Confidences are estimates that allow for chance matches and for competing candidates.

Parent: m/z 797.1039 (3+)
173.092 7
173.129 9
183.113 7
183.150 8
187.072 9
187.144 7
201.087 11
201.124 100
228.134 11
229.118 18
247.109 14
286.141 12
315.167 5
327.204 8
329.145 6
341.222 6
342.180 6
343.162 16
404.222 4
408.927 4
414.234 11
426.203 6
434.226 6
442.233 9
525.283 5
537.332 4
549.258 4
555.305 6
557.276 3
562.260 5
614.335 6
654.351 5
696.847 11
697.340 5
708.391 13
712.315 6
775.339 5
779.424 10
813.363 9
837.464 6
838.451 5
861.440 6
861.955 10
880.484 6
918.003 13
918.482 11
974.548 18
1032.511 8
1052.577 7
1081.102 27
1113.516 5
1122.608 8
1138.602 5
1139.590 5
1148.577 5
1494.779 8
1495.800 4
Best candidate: DIGGVILNINNKEELIESYKK
How sure: 90%
Modifications: none | Formula: C106H177N27O35 | Monoisotopic mass: 2388.2900 Da | Backbone bonds with an ion: 9 of 20 | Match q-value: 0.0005 | Taxon: Plasmodium falciparum | Observed mass: 2388.290 Da | Residues whose order the peaks leave open: D1-I2, N8-I9, N10-K12, E13-I16, E17-K21
Identified fragments: 201.12 = a2, 228.13 = internal LN, 229.12 = b2, 286.14 = b3, 315.17 = a4, 327.20 = internal IGGV, 341.22 = internal ILN, 342.18 = internal NIN, 343.16 = b4, 414.23 = a5, 442.23 = b5, 555.31 = b6, 654.35 = y5, 861.44 = y14++, 918.00 = y15++, 974.55 = y16++, 1052.58 = y18++, 1081.10 = y19++, 1138.60 = y9, 1494.78 = y12

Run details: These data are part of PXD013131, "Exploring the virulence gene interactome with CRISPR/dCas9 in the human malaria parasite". The sample derives from Plasmodium falciparum 3D7. Sample details: strain: 3D7. Digested with trypsin. Data were collected with HCD fragmentation on Q Exactive HF-X.